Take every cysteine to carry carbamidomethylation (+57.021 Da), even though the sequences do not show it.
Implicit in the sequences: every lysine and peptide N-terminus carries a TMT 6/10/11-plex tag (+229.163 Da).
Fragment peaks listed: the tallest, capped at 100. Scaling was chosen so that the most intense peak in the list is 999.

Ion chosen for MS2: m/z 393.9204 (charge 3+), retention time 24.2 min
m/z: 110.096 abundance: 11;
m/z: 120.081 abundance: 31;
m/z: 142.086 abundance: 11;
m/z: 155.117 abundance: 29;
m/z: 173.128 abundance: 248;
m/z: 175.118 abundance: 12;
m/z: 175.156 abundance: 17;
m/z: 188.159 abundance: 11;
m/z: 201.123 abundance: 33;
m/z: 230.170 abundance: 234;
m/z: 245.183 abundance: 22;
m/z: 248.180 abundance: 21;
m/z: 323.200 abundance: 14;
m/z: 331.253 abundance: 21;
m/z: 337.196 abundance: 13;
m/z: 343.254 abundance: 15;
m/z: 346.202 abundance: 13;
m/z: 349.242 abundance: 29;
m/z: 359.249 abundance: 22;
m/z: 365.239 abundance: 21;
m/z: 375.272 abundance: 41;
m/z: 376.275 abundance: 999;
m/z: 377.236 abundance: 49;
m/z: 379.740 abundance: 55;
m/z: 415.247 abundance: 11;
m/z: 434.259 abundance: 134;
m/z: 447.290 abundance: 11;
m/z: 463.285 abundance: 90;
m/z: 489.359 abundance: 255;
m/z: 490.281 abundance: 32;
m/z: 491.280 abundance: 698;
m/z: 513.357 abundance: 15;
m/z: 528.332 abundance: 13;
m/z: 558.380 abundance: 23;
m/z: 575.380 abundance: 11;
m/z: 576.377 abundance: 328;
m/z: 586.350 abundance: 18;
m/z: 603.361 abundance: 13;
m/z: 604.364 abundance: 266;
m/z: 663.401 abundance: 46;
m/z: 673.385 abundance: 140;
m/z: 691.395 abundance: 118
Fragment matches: 120.081 -> F immonium | 173.128 -> int. LS-CO | 201.123 -> int. LS | 230.170 -> whole tag | 245.183 -> y2^2 | 349.242 -> a1 | 359.249 -> y1-NH3 | 365.239 -> y5-NH3^2 | 376.275 -> y1 | 377.236 -> b1 | 434.259 -> b2 | 463.285 -> a3 | 489.359 -> y2 | 491.280 -> b3 | 558.380 -> y3-H2O | 586.350 -> b4-H2O | 604.364 -> b4 | 663.401 -> a5 | 673.385 -> b5-H2O | 691.395 -> b5
Best candidate: FGGLSLK - 99%
Monoisotopic mass: 1178.7429 Da; Error: -3.0 ppm; Explained intensity: 83%; Backbone bonds with an ion: 6 of 6; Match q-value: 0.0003; Protein: 50S ribosomal protein L31 (rpmE, A0A3T1CHY9); Location: 67-73; Species: Qipengyuania flava; Observed mass: 1178.739 Da; Order taken from the database: none

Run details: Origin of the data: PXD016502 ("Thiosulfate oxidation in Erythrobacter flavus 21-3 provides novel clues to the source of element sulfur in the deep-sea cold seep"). Species sampled: Qipengyuania flava. Sample details: strain: 21-3; genome: CP032228; material: cells; genotype: wild type; medium: 2216E marine broth in artificial seawater. Digestion enzyme: trypsin. MS/MS on Q Exactive Plus, fragmentation by HCD.